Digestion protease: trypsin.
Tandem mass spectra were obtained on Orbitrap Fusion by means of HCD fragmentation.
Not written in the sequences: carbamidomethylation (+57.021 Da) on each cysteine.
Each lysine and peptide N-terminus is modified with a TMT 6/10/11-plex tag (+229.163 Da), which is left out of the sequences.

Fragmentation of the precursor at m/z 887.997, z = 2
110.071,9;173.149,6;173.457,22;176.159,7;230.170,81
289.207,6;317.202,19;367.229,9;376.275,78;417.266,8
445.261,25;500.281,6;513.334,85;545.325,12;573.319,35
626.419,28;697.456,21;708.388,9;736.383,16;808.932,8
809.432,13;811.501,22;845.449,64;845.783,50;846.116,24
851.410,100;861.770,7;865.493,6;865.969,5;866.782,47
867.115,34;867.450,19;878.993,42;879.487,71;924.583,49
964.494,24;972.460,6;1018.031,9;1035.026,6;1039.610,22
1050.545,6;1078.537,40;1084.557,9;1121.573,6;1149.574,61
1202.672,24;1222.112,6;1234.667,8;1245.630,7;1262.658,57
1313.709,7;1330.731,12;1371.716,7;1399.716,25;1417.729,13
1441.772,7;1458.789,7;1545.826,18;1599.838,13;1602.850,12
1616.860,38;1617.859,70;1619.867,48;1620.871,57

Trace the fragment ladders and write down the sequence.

The neutral mass calculated from the precursor m/z 887.997 and charge 2+ is 1773.979 Da.

From the C-terminus, the y series, with water plus one proton (19.018) as its origin:
y1 376.275: +357.257 = K(+229.16)
y2 513.334: +137.059 = H
y3 626.419: +113.085 = L/I
y4 697.456: +71.037 = A
y5 811.501: +114.045 = N
y6 924.583: +113.082 = L/I
y7 1039.610: +115.027 = D
y8 1202.672: +163.062 = Y
y9 1330.731: +128.059 = Q
y10 1458.789: +128.058 = Q
Mass difference, last y ion to MH+: 316.20 = S with the terminal +229.16

Stepping through the b ions from the N-terminus, beginning from a proton (1.007):
b1 317.202: +316.195 = S with the terminal +229.16
b2 445.261: +128.059 = Q
b3 573.319: +128.058 = Q
b4 736.383: +163.064 = Y
b5 851.410: +115.027 = D
b6 964.494: +113.084 = L/I
b7 1078.537: +114.043 = N
b8 1149.574: +71.037 = A
b9 1262.658: +113.084 = L/I
b10 1399.716: +137.058 = H
Last b ion to MH+ minus water: 357.26 = K(+229.16)

Peptide: SQQYDLNALHK | calculated mass: 1773.978 Da. The masses do not tell L from I, so that choice is not read from the ladders.

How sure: 99%
Fragment matches: 376.275 [y1+], 513.334 [y2+], 626.419 [y3+], 697.456 [y4+], 811.501 [y5+], 924.583 [y6+], 1039.610 [y7+], 1202.672 [y8+], 1330.731 [y9+], 1458.789 [y10+], 317.202 [b1+], 445.261 [b2+], 573.319 [b3+], 736.383 [b4+], 851.410 [b5+], 964.494 [b6+], 1078.537 [b7+], 1149.574 [b8+], 1262.658 [b9+], 1399.716 [b10+], 1313.709 [y9-NH3+], 1441.772 [y10-NH3+], 1245.630 [b9-NH3+], 289.207 [a1+], 417.266 [a2+], 545.325 [a3+], 708.388 [a4+], 1050.545 [a7+], 1121.573 [a8+], 1234.667 [a9+], 1371.716 [a10+], 878.993 [p-H2O++], 879.487 [p-NH3++], 110.071 [imm(H)], 230.170 [cleaved tag]